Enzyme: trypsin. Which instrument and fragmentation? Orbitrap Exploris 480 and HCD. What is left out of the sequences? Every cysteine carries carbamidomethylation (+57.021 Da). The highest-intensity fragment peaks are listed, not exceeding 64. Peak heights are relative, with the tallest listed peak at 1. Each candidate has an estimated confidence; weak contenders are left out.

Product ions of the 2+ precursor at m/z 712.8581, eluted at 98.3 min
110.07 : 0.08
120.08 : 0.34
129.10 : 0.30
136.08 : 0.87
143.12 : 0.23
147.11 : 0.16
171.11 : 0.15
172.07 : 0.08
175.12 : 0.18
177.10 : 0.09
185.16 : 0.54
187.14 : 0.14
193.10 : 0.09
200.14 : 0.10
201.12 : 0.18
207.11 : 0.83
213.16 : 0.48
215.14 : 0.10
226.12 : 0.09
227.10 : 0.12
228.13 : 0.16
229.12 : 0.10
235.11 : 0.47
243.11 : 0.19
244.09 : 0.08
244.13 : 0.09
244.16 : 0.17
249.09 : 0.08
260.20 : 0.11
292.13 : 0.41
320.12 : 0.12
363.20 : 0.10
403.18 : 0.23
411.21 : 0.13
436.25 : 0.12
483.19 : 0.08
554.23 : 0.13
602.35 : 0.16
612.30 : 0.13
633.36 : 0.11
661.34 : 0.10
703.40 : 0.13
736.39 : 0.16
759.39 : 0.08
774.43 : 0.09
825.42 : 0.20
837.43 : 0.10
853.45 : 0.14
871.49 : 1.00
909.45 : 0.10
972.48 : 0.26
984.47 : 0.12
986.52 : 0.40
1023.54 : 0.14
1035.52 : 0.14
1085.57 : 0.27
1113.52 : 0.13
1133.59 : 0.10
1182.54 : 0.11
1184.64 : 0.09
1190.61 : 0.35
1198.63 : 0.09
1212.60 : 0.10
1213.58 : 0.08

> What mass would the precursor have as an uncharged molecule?
It comes to 1423.702 Da, via (m/z − 1.00728) × 2.

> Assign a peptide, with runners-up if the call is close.
AYGFDPATGGLDLK
Reliability: 99%

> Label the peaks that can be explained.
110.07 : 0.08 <?>
120.08 : 0.34 <imm(F)>
129.10 : 0.30 <y1-H2O>
136.08 : 0.87 <imm(Y)>
143.12 : 0.23 <int. GL-CO>
147.11 : 0.16 <y1>
171.11 : 0.15 <int. GL>
172.07 : 0.08 <?>
175.12 : 0.18 <?>
177.10 : 0.09 <?>
185.16 : 0.54 <?>
187.14 : 0.14 <?>
193.10 : 0.09 <?>
200.14 : 0.10 <?>
201.12 : 0.18 <int. LD-CO>
207.11 : 0.83 <a2>
213.16 : 0.48 <?>
215.14 : 0.10 <?>
226.12 : 0.09 <?>
227.10 : 0.12 <?>
228.13 : 0.16 <int. GGL>
229.12 : 0.10 <int. LD>
235.11 : 0.47 <b2>
243.11 : 0.19 <?>
244.09 : 0.08 <?>
244.13 : 0.09 <?>
244.16 : 0.17 <?>
249.09 : 0.08 <?>
260.20 : 0.11 <y2>
292.13 : 0.41 <b3>
320.12 : 0.12 <int. GFD>
363.20 : 0.10 <?>
403.18 : 0.23 <?>
411.21 : 0.13 <?>
436.25 : 0.12 <y9^2+>
483.19 : 0.08 <int. YGFD>
554.23 : 0.13 <b5>
602.35 : 0.16 <y6>
612.30 : 0.13 <?>
633.36 : 0.11 <?>
661.34 : 0.10 <?>
703.40 : 0.13 <y7>
736.39 : 0.16 <?>
759.39 : 0.08 <?>
774.43 : 0.09 <y8>
825.42 : 0.20 <?>
837.43 : 0.10 <?>
853.45 : 0.14 <?>
871.49 : 1.00 <y9>
909.45 : 0.10 <?>
972.48 : 0.26 <?>
984.47 : 0.12 <?>
986.52 : 0.40 <y10>
1023.54 : 0.14 <?>
1035.52 : 0.14 <?>
1085.57 : 0.27 <?>
1113.52 : 0.13 <?>
1133.59 : 0.10 <y11>
1182.54 : 0.11 <?>
1184.64 : 0.09 <?>
1190.61 : 0.35 <y12>
1198.63 : 0.09 <?>
1212.60 : 0.10 <?>
1213.58 : 0.08 <?>

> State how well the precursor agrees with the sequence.
+2.3 ppm, based on a calculated m/z of 712.8564.

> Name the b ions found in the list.
b2, b3 and b5.

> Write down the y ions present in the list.
y1, y2, y6, y7, y8, y9, y10, y11 and y12.

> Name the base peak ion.
m/z 871.49 is assigned as y9, that is, the last 9 residues (PATGGLDLK), charge 1+.